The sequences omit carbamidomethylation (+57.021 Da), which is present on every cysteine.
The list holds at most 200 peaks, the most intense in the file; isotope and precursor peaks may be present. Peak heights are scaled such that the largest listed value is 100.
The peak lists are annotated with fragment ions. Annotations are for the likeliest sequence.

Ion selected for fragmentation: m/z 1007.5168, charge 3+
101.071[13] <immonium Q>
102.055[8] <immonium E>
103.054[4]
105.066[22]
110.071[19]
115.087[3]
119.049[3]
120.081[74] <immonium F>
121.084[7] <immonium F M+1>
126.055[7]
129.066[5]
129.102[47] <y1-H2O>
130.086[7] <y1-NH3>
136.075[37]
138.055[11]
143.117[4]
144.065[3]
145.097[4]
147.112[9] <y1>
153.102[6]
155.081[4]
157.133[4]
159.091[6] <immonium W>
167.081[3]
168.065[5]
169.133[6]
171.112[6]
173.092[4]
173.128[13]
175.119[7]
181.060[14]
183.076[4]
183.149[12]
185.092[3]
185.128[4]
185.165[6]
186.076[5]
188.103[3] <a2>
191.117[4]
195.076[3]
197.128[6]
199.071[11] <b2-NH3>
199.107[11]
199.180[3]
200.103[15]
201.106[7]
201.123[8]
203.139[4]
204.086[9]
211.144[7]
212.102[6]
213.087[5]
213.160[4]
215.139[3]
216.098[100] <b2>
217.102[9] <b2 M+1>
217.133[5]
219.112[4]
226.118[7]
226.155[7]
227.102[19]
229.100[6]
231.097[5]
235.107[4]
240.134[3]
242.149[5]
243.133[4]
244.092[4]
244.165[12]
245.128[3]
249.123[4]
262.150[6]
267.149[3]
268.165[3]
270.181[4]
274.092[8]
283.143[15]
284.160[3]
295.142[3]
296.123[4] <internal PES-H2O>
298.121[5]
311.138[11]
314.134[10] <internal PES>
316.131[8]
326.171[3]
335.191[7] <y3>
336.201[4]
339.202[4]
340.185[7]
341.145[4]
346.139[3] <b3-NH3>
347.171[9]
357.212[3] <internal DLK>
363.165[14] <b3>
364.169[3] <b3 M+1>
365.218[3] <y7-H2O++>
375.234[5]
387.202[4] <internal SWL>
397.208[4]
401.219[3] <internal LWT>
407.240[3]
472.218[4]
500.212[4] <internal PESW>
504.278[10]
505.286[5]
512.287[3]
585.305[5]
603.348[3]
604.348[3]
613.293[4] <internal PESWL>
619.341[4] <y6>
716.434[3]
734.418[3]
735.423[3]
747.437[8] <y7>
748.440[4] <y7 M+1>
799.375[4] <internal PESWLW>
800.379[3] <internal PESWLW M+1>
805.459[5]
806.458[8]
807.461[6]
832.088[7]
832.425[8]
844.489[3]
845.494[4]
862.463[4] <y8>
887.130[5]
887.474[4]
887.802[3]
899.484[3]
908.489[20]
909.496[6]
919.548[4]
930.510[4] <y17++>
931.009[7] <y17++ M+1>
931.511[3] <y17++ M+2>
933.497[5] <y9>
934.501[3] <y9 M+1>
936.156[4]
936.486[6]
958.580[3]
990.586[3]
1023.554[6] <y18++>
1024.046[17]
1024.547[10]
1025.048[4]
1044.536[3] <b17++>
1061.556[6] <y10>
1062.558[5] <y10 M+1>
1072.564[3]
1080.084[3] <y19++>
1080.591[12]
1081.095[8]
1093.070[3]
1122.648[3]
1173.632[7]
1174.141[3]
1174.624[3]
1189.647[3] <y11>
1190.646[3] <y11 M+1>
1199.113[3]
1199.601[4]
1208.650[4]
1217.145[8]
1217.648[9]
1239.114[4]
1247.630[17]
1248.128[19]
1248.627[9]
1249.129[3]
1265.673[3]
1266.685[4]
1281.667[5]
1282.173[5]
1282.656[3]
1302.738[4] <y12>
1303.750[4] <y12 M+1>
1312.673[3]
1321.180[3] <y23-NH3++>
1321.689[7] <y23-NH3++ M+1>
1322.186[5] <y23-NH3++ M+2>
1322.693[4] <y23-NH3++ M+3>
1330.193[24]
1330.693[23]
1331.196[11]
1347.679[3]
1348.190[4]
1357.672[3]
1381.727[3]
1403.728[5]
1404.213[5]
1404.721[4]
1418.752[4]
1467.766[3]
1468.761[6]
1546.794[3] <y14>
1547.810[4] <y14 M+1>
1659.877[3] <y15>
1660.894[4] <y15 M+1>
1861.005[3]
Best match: SQFPESWLWTVIEDLKQADKNGISTK
Assignment confidence: 0.90
Modifications: none | Elemental formula: C137H210N34O43 | Monoisotopic mass: 3019.5291 Da | Matched intensity: 33% | Backbone bonds with an ion: 16 of 25 | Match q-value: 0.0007 | Protein match: Complement C3 (C3, Q2UVX4) | Neutral mass: 3019.529 Da | Residues the ladder does not order: S1-Q2, P4-W7, T10-V11, E13-D14, N21-I23, S24-T25
Apparently also in the isolation window: VVHAVEVALATFNAESNGSYLQLVEISR (3+, m/z 1006.19): 175.119 (y1) | 262.150 (y2) | 336.201 (b3) | 375.234 (y3) | 407.240 (b4) | 504.278 (y4) | 603.348 (y5) | 716.434 (y6) | 734.418 (b7) | 805.459 (b8) | 844.489 (y7)

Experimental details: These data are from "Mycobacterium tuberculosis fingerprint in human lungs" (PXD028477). Species in the dataset: Homo sapiens and Mycobacterium tuberculosis H37Rv. Proteins were cut into peptides with trypsin. Analysis was carried out on Q Exactive HF-X.